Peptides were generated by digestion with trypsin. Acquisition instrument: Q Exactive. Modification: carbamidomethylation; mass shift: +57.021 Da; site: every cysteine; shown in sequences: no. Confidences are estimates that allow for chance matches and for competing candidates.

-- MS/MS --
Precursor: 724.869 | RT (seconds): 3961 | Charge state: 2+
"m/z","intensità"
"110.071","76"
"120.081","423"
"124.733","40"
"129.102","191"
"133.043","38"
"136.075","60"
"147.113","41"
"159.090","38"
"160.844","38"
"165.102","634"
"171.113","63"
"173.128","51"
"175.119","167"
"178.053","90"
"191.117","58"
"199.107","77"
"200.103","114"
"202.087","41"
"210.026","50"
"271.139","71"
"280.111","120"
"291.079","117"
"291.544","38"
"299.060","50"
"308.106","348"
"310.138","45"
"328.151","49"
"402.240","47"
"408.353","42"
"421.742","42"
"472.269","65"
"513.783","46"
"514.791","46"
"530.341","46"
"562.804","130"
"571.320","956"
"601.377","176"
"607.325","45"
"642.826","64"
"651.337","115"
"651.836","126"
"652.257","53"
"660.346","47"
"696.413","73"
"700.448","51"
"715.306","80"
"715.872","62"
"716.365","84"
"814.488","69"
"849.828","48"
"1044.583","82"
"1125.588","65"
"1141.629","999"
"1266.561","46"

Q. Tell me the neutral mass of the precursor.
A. Result 1447.723 Da; calc: (m/z − 1.00728) × 2.

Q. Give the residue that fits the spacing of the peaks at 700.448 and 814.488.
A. A gap of 114.040 fits asparagine (N), residue mass 114.043.

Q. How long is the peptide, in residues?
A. 12 amino acid residues.

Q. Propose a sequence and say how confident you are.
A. FCPTENVAKINR (99%)

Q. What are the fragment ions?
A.
175.119 → y1
530.341 → y4
601.377 → y5
700.448 → y6
814.488 → y7
472.269 → y8++
1044.583 → y9
1141.629 → y10
571.320 → y10++
651.337 → y11++
308.106 → b2
513.783 → y9-H2O++
562.804 → y10-NH3++
642.826 → y11-NH3++
280.111 → a2
171.113 → int. VA
199.107 → int. PT
310.138 → int. PTE-H2O
328.151 → int. PTE
120.081 → imm(F)
133.043 → imm(C(cam))
651.836 → y11++ 13C

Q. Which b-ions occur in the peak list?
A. b2.

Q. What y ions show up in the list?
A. y1, y4, y5, y6, y7, y8, y9, y10 and y11.

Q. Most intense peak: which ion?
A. The ion y10 gives the peak at m/z 1141.629; it corresponds to the last 10 residues (PTENVAKINR), charge 1+.

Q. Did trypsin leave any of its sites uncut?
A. 1 left uncut: after K9.